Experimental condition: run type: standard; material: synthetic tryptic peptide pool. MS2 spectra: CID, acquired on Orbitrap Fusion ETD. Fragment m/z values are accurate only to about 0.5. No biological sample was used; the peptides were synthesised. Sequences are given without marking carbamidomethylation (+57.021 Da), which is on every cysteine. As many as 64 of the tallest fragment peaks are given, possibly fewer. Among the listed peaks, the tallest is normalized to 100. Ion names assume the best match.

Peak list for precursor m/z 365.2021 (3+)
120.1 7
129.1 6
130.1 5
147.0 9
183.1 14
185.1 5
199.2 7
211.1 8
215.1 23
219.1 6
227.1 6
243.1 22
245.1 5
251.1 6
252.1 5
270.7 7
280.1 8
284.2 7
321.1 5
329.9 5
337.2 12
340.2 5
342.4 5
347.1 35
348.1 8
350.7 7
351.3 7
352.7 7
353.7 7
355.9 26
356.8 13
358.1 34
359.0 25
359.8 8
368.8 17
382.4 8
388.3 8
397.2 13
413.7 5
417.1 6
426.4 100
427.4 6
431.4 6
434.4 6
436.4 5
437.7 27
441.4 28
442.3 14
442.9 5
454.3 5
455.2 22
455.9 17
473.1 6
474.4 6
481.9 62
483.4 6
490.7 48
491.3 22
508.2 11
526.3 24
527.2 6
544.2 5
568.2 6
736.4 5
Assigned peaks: y1 147.0; y3 397.2; y4 526.3; y6 736.4; y6(2+) 368.8; y7(2+) 426.4; y8(2+) 490.7; b2 243.1; b3 358.1; b4 455.2; b5 568.2; y1-18 129.1; y4-18 508.2; y8-18(2+) 481.9; a2 215.1; y4 isotope 527.2
Proposed sequence: LEDPLELHK
Match probability: 0.99
Calculated monoisotopic mass: 1092.5815 Da | Precursor error: +2.7 ppm | Explained intensity: 47% | Bond coverage: 7 of 8 | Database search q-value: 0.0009 | Specificity: one end was not made by the enzyme | Residues the ladder does not order: L7-H8